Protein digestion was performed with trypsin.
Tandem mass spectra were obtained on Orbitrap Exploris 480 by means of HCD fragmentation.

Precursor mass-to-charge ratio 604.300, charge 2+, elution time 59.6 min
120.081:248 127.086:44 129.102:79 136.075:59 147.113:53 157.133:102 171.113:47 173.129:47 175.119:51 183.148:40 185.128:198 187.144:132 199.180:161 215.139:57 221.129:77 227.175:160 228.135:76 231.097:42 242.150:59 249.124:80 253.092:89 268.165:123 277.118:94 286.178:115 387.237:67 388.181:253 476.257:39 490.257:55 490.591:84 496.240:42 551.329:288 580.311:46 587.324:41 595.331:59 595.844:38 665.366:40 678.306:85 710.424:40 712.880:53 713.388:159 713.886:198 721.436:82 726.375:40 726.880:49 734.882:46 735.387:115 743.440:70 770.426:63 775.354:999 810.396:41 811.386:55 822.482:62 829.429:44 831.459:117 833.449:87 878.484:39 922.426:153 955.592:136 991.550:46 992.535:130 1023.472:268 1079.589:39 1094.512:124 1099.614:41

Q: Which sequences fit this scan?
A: IATFPGMWER
Certainty: 0.99

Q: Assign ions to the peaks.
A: 775.354 [y6]; 1023.472 [y8]; 388.181 [y6++]; 120.081 [Imm-F]; 185.128 [b2]; 922.426 [y7]; 1094.512 [y9]; 268.165 [b3-H2O]; 286.178 [b3]; 157.133 [a2]; 678.306 [y5]; 249.124 [TF internal]; 221.129 [TF-CO internal]; 175.119 [y1]; 587.324 [b6]

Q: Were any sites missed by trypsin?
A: Missed cleavages: none.

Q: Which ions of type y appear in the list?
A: y1, y5, y6, y7, y8 and y9.

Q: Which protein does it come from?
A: Kynurenine--oxoglutarate transaminase 3 (KYAT3, Q6YP21), residues 262 to 271.